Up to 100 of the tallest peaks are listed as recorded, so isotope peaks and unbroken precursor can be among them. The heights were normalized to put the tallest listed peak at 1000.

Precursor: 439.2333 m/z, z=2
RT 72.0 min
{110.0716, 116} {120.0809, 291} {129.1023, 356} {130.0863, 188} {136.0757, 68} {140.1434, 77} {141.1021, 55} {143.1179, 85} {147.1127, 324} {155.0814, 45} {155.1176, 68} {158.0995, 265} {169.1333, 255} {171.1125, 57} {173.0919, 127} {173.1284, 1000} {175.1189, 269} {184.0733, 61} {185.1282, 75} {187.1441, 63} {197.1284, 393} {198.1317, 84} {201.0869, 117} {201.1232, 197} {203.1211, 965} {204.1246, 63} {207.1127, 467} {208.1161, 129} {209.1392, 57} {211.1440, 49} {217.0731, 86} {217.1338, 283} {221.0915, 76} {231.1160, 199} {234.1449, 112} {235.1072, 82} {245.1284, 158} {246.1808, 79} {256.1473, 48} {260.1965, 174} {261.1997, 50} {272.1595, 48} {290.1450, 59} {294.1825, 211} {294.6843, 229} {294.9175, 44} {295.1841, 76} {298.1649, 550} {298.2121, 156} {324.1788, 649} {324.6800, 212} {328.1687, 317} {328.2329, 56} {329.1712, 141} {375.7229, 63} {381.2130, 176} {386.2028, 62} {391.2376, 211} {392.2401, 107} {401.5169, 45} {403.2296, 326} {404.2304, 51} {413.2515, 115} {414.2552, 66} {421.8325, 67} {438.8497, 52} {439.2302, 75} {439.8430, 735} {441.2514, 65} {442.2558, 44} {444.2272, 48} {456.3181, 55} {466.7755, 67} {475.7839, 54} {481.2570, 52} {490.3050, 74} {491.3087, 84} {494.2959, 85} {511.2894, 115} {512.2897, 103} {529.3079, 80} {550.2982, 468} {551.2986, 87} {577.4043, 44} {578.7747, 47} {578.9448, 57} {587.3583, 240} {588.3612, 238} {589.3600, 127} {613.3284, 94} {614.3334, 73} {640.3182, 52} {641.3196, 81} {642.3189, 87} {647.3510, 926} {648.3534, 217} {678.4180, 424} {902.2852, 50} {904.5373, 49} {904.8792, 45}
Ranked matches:
  MVPFLDR	98%
Mods: none
Calculated monoisotopic mass: 876.4528 Da
Intensity explained: 32%
Backbone bonds with an ion: 5 of 6
Taxon: Phaffia rhodozyma
Measured neutral mass: 876.452 Da
Order taken from the database: M1-V2
Annotated peaks: Imm-F = 120.0809, y1 = 175.1189, a2 = 203.1211, a2 13C = 204.1246, b2 = 231.1160, y2 = 290.1450, y5++ = 324.1788, y5++ 13C = 324.6800, b3 = 328.1687, b3 13C = 329.1712, y3-NH3 = 386.2028, y3 = 403.2296, y3 13C = 404.2304, precursor++ = 439.2302, y4 = 550.2982, y4 13C = 551.2986, y5 = 647.3510, y5 13C = 648.3534
Another precursor seems to contribute: TVALLFSK [z=2] - y1 = 147.1127, b2 = 201.1232, y2 = 234.1449, b3 = 272.1595, y3 = 381.2130, y4 = 494.2959, y6 = 678.4180

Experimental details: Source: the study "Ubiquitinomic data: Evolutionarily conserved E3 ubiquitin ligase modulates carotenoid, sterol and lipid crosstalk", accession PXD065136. This one is from Phaffia rhodozyma. Recorded for this sample: strain: CBS 6938; genotype: wild type; material: cells; time: 12 h culture; extract: K-ε-GG ubiquitin remnant peptide enrichment. Digest: trypsin. Mass spectrometer: Q Exactive HF-X. Fragmentation method: HCD.